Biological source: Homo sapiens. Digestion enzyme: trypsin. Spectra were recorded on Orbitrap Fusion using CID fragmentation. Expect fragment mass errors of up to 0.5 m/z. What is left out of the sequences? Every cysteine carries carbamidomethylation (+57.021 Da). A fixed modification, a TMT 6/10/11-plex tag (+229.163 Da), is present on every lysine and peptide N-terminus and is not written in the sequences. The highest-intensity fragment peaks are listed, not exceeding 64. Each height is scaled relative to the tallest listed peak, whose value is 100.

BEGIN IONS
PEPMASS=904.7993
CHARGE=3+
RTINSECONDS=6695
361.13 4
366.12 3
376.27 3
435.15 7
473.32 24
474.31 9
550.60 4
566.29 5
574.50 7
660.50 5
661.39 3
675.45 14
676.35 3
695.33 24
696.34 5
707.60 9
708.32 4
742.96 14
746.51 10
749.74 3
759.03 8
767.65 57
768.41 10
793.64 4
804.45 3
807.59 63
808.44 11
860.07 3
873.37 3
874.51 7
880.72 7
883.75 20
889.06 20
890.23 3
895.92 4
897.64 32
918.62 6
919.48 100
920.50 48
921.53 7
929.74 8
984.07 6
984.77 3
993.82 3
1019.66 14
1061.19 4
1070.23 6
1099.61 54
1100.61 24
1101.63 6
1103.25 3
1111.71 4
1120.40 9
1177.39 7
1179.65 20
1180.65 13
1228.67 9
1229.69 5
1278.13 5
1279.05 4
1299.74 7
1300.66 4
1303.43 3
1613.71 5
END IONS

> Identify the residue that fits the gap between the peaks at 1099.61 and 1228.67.
A residue mass of 129.04, that of glutamate (E), matches the observed gap of 129.06.

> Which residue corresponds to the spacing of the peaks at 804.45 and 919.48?
A difference of 115.03 is observed; it matches aspartate (D), residue mass 115.03.

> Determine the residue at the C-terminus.
Lysine, i.e. K.

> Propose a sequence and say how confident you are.
MLWGSDPYPHAEPQQATTPK [99%]

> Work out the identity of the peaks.
361.13 -> b1, 376.27 -> y1, 473.32 -> y2, 574.50 -> y3, 660.50 -> b3, 675.45 -> y4, 676.35 -> y4 isotope, 707.60 -> b10++, 742.96 -> b11++, 746.51 -> y5, 767.65 -> y12++, 804.45 -> b5, 807.59 -> b12++, 874.51 -> y6, 897.64 -> y14++, 919.48 -> b6, 920.50 -> b6 isotope, 984.07 -> b15++, 1019.66 -> b16++, 1070.23 -> b17++, 1099.61 -> y8, 1100.61 -> y8 isotope, 1120.40 -> y18++ or b18++, 1179.65 -> b8, 1180.65 -> b8 isotope, 1228.67 -> y9, 1229.69 -> y9 isotope, 1299.74 -> y10, 1300.66 -> y10 isotope, 1613.71 -> b12

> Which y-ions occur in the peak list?
y1, y2, y3, y4, y5, y6, y8, y9, y10, y12 and y14.

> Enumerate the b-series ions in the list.
b1, b3, b5, b6, b8, b10, b11, b12, b15, b16 and b17.

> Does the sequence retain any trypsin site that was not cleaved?
No, none.

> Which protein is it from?
Protein PRRC2C (PRRC2C, Q9Y520), residues 805 to 824.